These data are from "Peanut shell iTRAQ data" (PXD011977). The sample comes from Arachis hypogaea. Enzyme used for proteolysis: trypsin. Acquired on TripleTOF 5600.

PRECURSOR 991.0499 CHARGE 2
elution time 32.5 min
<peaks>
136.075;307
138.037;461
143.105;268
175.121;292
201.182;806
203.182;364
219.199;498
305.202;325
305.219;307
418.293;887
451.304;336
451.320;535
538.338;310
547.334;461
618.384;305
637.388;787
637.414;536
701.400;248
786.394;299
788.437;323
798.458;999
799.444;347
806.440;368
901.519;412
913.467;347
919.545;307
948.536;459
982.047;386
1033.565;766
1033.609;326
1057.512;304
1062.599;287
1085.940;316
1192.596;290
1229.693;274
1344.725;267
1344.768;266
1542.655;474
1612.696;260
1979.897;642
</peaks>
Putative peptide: [+304.2054]-LEATSINPVDWK[+304.2054]
Confidence in the match: high
Other contenders: none close
Modified residues: an iTRAQ 8-plex tag on the N-terminus and an iTRAQ 8-plex tag on K12; Intensity explained: 42%; Cleavages seen: 9 of 11; Neutral mass: 1980.085 Da; Order not fixed by the main ion series: T4-S5, P8-V9
Peak assignments:
  418.293 b1
  637.388 y2
  1033.565 b7
  451.320 y1
  547.334 b2
  948.536 y5
  901.519 b6-H2O
  982.047 parent-H2O++
  806.440 b5
  788.437 b5-H2O
  919.545 b6
  618.384 b3
  1062.599 y6
  1229.693 b9
  1344.725 b10
  701.400 b4-H2O